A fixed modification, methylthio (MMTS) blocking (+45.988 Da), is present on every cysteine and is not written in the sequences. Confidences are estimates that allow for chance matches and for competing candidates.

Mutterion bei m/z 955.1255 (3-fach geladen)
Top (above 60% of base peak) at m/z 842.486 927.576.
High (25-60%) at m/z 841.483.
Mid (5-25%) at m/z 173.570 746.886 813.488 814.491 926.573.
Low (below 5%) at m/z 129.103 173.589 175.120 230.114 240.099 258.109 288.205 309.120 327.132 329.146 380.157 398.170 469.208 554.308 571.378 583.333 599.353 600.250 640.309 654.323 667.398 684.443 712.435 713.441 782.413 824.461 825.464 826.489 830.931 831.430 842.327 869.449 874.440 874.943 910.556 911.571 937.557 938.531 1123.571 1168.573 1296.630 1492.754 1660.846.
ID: EQSAAMAQEVASPAPVQGNQSDIHELR
Reliability: probable
Modifications: none; Calculated monoisotopic mass: 2862.3566 Da; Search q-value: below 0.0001; Protein: Keratin, type I cytoskeletal 23 (Krt23, Q99PS0); Neutral mass: 2862.355 Da
Peak identities: 175.120 y1 | 230.114 a2 | 240.099 b2-H2O | 258.109 b2 | 288.205 y2 | 327.132 b3-H2O | 398.170 b4-H2O | 469.208 b5-H2O | 554.308 y4 | 600.250 b6-H2O | 640.309 y11-NH3(2+) | 667.398 y5 | 746.886 y13(2+) | 782.413 y6 | 830.931 y15(2+) | 831.430 y15(2+) 13C | 869.449 y7 | 874.440 y16(2+) | 874.943 y16(2+) 13C | 1123.571 y21(2+) | 1168.573 y10 | 1296.630 y11 | 1492.754 y13 | 1660.846 y15

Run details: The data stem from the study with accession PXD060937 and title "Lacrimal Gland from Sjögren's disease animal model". The sample was taken from Mus musculus. The sample: material: lacrimal gland; strain: NOR/LtJ (NOD-derived); health: Sjögren's disease model (dry eye); time: 38 weeks of age; extract: urea lysate, S-Trap tryptic digest. Proteolytic enzyme: trypsin. Fragmentation: HCD; instrument: Orbitrap Fusion ETD.